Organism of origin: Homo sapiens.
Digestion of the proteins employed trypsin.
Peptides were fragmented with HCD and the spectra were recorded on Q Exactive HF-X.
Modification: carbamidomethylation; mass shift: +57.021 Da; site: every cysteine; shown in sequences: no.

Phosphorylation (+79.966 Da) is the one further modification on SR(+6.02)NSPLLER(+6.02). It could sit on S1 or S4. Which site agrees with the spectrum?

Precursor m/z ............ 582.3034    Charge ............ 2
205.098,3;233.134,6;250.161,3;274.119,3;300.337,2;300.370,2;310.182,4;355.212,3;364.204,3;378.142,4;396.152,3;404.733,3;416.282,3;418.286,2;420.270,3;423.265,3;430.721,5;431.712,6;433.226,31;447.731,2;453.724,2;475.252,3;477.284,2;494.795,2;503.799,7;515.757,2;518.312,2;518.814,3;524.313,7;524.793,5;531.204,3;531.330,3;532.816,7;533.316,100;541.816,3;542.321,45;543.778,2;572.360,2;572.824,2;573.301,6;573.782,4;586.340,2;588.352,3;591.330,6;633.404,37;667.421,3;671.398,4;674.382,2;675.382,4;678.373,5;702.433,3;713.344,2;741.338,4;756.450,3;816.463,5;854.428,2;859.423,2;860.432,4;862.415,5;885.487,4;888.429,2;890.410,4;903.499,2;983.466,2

The signal assigned to b2 at 250.161 and b3 at 364.204 is compatible with S4 and not with S1. The site turns out to be S4: SR(+6.02)NS(+79.97)PLLER(+6.02).

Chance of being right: 0.99
Labelled peaks: b2-17 (233.134), b2 (250.161), y2 (310.182), b3 (364.204), int S(+79.97)PL (378.142), y3 (423.265), b4-98 (433.226), b4 (531.204), precursor-98^2+ (533.316), precursor-18^2+ (573.301), y5 (633.404), y6-98 (702.433), a6 (713.344), b6 (741.338), b7-98 (756.450), y7-98 (816.463), b7 (854.428), b8-98 (885.487), b8 (983.466)